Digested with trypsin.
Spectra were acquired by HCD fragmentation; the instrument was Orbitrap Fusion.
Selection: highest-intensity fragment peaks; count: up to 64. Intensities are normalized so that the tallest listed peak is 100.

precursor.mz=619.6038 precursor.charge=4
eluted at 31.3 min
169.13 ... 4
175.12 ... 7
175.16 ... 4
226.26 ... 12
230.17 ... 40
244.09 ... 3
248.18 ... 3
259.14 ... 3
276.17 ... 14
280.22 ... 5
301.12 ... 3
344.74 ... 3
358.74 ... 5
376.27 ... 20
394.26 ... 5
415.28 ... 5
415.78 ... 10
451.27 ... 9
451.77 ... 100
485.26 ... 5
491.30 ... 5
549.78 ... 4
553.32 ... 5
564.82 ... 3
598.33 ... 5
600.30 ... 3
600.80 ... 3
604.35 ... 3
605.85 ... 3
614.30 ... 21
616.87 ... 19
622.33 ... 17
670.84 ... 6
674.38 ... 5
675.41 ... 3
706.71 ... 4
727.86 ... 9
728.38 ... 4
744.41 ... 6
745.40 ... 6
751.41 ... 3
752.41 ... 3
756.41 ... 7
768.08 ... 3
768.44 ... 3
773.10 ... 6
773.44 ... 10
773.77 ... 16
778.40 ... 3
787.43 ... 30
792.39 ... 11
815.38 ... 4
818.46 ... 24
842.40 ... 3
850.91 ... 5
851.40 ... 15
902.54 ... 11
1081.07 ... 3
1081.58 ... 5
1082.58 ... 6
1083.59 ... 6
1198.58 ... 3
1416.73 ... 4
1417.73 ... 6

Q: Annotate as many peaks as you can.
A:
| m/z | ion |
|---|---|
| 376.27 | y1 |
| 491.30 | y2 |
| 818.46 | y5 |
| 616.87 | y7++ |
| 674.38 | y8++ |
| 787.43 | y10++ |
| 358.74 | b2++ |
| 394.26 | b3++ |
| 902.54 | b4 |
| 451.77 | b4++ |
| 564.82 | b6++ |
| 553.32 | b9+++ |
| 415.28 | int. GK(+229.16) |
| 756.41 | int. PEDGK(+229.16) |
| 230.17 | whole tag |

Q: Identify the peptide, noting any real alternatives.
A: (+229.16)-K(+229.16)EADPEDGK(+229.16)PVMDK(+229.16) [0.99]

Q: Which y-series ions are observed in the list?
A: y1, y2, y5, y7, y8 and y10.

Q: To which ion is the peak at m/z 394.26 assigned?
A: The m/z 394.26 peak is b3++, meaning the first 3 residues (KEA), charge 2+.

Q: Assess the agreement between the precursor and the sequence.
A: 0.0 ppm, based on a calculated m/z of 619.6038.